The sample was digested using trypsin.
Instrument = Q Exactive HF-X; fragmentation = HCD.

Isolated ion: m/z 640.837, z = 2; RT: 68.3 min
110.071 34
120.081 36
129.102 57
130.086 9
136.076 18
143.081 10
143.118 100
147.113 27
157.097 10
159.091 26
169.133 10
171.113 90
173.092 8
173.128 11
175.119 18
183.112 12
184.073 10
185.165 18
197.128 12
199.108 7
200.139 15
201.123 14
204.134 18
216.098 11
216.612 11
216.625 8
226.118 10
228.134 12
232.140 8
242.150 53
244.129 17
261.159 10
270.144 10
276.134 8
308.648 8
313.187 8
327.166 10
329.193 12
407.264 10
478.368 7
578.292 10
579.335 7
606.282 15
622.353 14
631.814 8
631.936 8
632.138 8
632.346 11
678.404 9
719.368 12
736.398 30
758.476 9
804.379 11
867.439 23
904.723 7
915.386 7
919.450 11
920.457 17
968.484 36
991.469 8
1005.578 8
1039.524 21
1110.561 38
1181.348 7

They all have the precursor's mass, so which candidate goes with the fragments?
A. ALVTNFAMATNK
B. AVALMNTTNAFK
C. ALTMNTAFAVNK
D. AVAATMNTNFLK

Choice D (AVAATMNTNFLK). Matches (b and y ions) = 2 for A, 5 for B, 2 for C and 11 for D.

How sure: almost certain
Assignments:
ion	m/z
Imm-F	120.081
y1-H2O	129.102
y1-NH3	130.086
internal-AA	143.081
a2	143.118
y1	147.113
b2	171.113
internal-AT	173.092
internal-NT	216.098
internal-AAT-H2O	226.118
b3	242.150
internal-AAT	244.129
internal-FL	261.159
b4	313.187
y3	407.264
y5	622.353
y6-NH3	719.368
y6	736.398
y7	867.439
y8	968.484
y9	1039.524
y10	1110.561